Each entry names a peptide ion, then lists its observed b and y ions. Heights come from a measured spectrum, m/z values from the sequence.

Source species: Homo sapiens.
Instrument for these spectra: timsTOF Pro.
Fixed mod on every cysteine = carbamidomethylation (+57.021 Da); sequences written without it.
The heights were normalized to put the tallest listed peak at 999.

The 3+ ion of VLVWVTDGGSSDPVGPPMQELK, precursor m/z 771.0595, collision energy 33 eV
517.298 181 y4
648.339 396 y5
745.391 930 y6
842.444 646 y7
870.472 999 b8
899.466 767 y8
1216.584 620 b12

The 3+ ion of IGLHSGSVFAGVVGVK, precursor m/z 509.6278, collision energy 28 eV
303.203 526 y3
402.271 706 y4
501.340 616 y5
508.288 999 b5
558.361 811 y6
565.309 736 b6
622.343 706 y13^2+
629.398 443 y7
641.351 180 b14^2+
652.341 646 b7
751.410 601 b8
776.466 639 y8
898.478 68 b9

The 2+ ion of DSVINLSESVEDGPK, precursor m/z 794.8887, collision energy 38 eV
302.135 680 b3
415.219 824 b4
416.214 999 y4
529.262 764 b5
545.257 518 y5
642.346 674 b6
644.325 463 y6
729.378 391 b7
731.357 385 y7
858.420 493 b8
860.400 355 y8
947.432 541 y9
1060.516 397 y10
1174.559 945 y11
1287.643 325 y12

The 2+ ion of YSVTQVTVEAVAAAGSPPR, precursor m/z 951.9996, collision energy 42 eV
350.171 121 b3
369.224 823 y3
451.219 351 b4
456.257 642 y4
513.278 840 y5
579.277 247 b5
584.315 812 y6
655.352 664 y7
678.346 187 b6
726.389 318 y8
779.393 478 b7
825.458 533 y9
896.495 999 y10
1007.504 274 b9
1025.537 340 y11
1124.606 368 y12
1177.610 324 b11
1225.654 511 y13
1248.647 258 b12
1319.684 154 b13
1324.722 368 y14
1452.781 49 y15

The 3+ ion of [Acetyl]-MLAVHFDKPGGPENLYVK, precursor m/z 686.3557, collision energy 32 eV
287.142 999 b2
358.180 474 b3
457.248 396 b4
537.285 823 y10^2+
541.279 270 b9^2+
594.307 262 b5
598.300 317 b11^2+
601.332 302 y11^2+
636.372 317 y5
646.826 494 b12^2+
658.846 419 y12^2+
711.348 454 b13^2+
732.380 486 y13^2+
741.375 243 b6
768.369 317 b14^2+
800.910 897 y14^2+
824.911 403 b15^2+
850.444 353 y15^2+
856.402 286 b7
862.467 372 y7
885.962 235 y16^2+
906.443 270 b16^2+
919.488 200 y8
942.504 317 y17^2+
955.977 270 b17^2+
976.510 353 y9
984.497 408 b8
1073.563 400 y10
1138.571 251 b10
1201.658 133 y11
1316.684 408 y12

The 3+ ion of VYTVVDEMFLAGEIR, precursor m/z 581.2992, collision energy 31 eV
364.187 935 b3
474.267 999 y4
545.304 999 y5
658.388 500 y6
677.350 781 b6
805.457 858 y7
806.393 243 b7
1279.635 538 y11

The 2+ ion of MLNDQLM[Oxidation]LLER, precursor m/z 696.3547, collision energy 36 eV
304.162 597 y2
417.246 509 y3
474.202 628 b4
530.330 735 y4
602.260 766 b5
677.365 999 y5
715.344 352 b6
790.449 138 y6
862.380 502 b7
918.508 741 y7
1033.535 465 y8
1088.548 459 b9
1147.578 534 y9
1260.662 597 y10

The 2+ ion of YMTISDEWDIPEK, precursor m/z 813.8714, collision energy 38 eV
276.155 999 y2
295.111 333 b2
373.208 743 y3
396.159 563 b3
486.292 717 y4
509.243 448 b4
596.275 563 b5
601.319 852 y5
787.398 922 y6
840.344 391 b7
916.441 269 y7
1026.424 442 b8
1031.468 628 y8
1118.500 602 y9
1141.451 186 b9
1231.584 340 y10
1254.535 64 b10
1332.632 301 y11
1463.672 243 y12